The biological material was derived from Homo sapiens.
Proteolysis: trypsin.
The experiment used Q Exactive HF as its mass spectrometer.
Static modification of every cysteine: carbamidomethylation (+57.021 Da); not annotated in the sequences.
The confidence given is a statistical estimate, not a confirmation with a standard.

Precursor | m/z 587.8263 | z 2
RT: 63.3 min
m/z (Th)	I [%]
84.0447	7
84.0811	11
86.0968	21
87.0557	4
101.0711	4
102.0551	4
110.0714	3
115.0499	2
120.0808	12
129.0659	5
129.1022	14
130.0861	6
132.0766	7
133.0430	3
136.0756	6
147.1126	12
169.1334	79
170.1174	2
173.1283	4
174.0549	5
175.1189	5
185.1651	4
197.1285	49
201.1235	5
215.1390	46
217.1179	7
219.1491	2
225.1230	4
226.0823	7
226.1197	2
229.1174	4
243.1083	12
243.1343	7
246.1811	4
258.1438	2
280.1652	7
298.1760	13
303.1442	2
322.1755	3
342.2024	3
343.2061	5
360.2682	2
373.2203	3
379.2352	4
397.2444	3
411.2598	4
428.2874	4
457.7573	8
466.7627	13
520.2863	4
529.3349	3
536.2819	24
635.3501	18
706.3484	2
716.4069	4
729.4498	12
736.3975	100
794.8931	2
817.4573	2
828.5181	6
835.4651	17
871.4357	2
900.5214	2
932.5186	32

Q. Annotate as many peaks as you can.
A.
y2 +PT: 217.12
y3 +R: 373.22
y4 +Y: 536.28
y5 +V: 635.35
y6 +T: 736.40
y7 +V: 835.47
y8 +P: 932.52
y8 2+: 466.76
b2 +EI: 243.13
y7-H2O: 817.46
y8-H2O 2+: 457.76
b2-H2O: 225.12
b3-H2O: 322.18
a1: 102.06
a2: 215.14
PV-CO internal: 169.13
VT-CO internal: 173.13
PV internal: 197.13
VT internal: 201.12
PVT-H2O internal: 280.17
PVT internal: 298.18
PVTV internal: 397.24
IPVT internal: 411.26
TVYR internal: 520.29
PVTVYR internal: 716.41
immonium E-H2O: 84.04
immonium L/I: 86.10
immonium Y: 136.08

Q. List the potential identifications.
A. EIPVTVYRPT
ID confidence: firm, 99%

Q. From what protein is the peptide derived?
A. Isoform 3 of Periostin (POSTN, Q15063-3), residues 663 to 672.

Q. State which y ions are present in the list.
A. y2, y3, y4, y5, y6, y7 and y8.

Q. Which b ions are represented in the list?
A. b2.